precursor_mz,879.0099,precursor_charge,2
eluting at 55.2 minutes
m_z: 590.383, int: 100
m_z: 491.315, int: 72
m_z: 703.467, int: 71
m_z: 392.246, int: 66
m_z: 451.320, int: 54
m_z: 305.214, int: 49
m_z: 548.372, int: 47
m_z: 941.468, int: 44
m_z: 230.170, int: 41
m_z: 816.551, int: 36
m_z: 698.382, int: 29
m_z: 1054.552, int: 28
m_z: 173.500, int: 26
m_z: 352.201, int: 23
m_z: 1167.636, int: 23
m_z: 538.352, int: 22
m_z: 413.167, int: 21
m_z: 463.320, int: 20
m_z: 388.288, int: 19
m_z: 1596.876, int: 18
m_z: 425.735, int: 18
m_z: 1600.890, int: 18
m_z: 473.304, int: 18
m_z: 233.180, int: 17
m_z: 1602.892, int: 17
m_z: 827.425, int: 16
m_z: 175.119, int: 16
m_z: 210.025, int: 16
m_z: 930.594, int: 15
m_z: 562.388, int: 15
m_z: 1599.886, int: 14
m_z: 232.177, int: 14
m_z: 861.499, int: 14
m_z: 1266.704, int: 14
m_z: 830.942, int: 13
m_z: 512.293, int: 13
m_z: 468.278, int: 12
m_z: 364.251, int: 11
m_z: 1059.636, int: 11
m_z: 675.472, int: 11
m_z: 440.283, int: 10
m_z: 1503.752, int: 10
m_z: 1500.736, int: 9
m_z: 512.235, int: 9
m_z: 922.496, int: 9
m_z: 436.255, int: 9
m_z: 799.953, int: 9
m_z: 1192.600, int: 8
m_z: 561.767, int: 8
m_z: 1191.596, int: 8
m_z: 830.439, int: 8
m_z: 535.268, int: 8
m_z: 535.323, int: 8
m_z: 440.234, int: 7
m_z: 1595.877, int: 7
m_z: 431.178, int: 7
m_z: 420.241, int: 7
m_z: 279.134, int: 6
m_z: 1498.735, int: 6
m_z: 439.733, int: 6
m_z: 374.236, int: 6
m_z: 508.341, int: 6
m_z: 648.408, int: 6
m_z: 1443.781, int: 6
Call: (tmtpro)-SVVLLNEC(cam)SK(tmtpro)
ID confidence: 99%
Not ruled out: none close
Modified residues: a TMTpro tag on the N-terminus, carbamidomethylation on C8 and a TMTpro tag on K10
Calculated mass: 1756.0050 Da
Error: +0.1 ppm
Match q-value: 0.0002
Species: Rattus norvegicus
Measured neutral mass: 1756.005 Da
Stretches of unproven order: none
What each peak is:
whole tag: 305.214
a1: 364.251
b1: 392.246
internal VLLN: 440.283
y1: 451.320
a2: 463.320
b2-18: 473.304
b2: 491.315
y2: 538.352
a3: 562.388
b3: 590.383
a4: 675.472
y3: 698.382
b4: 703.467
b5: 816.551
y4: 827.425
b6: 930.594
y5: 941.468
y6: 1054.552
b7: 1059.636
y7: 1167.636
y8: 1266.704

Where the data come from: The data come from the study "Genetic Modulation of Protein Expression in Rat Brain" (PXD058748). Derived from Rattus norvegicus. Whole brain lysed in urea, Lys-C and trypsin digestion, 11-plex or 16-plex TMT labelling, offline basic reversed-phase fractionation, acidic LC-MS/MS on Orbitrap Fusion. Sample details: material: whole brain. The proteins had been digested by trypsin. Fragmentation was carried out by HCD, with Orbitrap Fusion as the instrument.